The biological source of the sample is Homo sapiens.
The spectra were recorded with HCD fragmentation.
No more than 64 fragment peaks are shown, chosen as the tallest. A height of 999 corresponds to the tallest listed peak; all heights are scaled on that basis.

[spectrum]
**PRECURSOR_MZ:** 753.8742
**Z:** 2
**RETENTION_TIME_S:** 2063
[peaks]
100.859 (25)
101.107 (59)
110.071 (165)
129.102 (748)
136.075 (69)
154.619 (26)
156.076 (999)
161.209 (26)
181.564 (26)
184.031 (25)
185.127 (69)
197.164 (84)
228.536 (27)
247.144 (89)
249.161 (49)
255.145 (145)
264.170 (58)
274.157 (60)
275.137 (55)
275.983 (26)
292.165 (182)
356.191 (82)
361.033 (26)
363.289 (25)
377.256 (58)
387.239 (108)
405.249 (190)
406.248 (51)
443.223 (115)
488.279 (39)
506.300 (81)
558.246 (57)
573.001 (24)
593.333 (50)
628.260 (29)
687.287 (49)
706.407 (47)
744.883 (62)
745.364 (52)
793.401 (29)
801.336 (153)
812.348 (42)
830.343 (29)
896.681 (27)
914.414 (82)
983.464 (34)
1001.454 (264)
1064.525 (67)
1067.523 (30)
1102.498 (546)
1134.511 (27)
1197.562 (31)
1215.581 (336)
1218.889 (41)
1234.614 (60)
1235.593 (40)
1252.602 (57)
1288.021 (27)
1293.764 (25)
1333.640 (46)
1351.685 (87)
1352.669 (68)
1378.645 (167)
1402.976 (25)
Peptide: KYITSLNEDSTVH
Confidence: secure, 99%
Not ruled out: none in contention
Modifications: none
Elemental formula: C65H103N17O24
Calculated monoisotopic mass: 1505.7362 Da
Error: -1.6 ppm
Explained intensity: 70%
Neutral mass: 1505.734 Da
Residues whose order the peaks leave open: none
Marked peaks: a1+ at 101.107 | imm H at 110.071 | imm Y at 136.075 | y1+ at 156.076 | y2+ at 255.145 | a2+ at 264.170 | b2-H2O+ at 274.157 | b2-NH3+ at 275.137 | b2+ at 292.165 | y3+ at 356.191 | a3+ at 377.256 | b3-H2O+ at 387.239 | b3+ at 405.249 | y4+ at 443.223 | b4-H2O+ at 488.279 | b4+ at 506.300 | y5+ at 558.246 | b5+ at 593.333 | y6+ at 687.287 | b6+ at 706.407 | precursor-NH3++ at 745.364 | y7+ at 801.336 | y8+ at 914.414 | y9+ at 1001.454 | b9+ at 1064.525 | y10+ at 1102.498 | y11-H2O+ at 1197.562 | y11+ at 1215.581 | b11-NH3+ at 1235.593 | b11+ at 1252.602 | b12+ at 1351.685 | y12+ at 1378.645